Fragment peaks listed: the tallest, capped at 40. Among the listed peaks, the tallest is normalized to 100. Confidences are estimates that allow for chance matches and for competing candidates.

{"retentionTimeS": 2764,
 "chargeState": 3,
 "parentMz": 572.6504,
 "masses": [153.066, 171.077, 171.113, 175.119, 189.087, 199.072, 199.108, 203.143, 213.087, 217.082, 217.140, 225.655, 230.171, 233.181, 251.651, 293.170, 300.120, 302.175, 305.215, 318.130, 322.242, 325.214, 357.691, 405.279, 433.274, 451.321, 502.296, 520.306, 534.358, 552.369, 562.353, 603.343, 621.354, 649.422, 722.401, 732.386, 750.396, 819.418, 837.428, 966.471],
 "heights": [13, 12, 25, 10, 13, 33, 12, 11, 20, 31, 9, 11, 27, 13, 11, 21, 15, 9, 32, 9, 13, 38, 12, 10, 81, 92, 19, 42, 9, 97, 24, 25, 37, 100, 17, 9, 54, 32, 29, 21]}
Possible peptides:
- (tmtpro)-QSTESETPTK(tmtpro)	almost certain, 99%
Modifications: a TMTpro tag on the N-terminus and a TMTpro tag on K10
Chemical formula: C60[13C]14H124N14[15N]4O27
Calculated mass: 1714.9234 Da
Bonds covered: 9 of 9
Measured neutral mass: 1714.929 Da
Order not fixed by the main ion series: none
Ion assignments: {"y3+": 649.42, "y2+": 552.37, "y1+": 451.32, "b1+": 433.27, "b4+": 750.40, "b2+": 520.31, "y3++": 325.21, "b3+": 621.35, "internal-ES-H2O": 199.07, "intact tag": 305.22, "b5-H2O+": 819.42, "internal-ES": 217.08, "b5+": 837.43, "internal-TP-CO": 171.11, "b3-H2O+": 603.34, "b6+": 966.47, "b2-H2O+": 502.30, "a4+": 722.40, "internal-STE-H2O": 300.12, "internal-ST": 189.09, "internal-ST-H2O": 171.08, "internal-TP": 199.11, "a1+": 405.28, "internal-STE": 318.13, "y2-H2O+": 534.36, "b4-H2O+": 732.39}

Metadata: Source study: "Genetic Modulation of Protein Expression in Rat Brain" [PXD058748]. The analysed material came from Rattus norvegicus. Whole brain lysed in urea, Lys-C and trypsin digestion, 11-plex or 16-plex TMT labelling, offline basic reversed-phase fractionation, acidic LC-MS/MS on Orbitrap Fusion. Experimental condition: material: whole brain. The peptides come from proteins digested with trypsin. Recorded with HCD fragmentation (instrument: Orbitrap Fusion).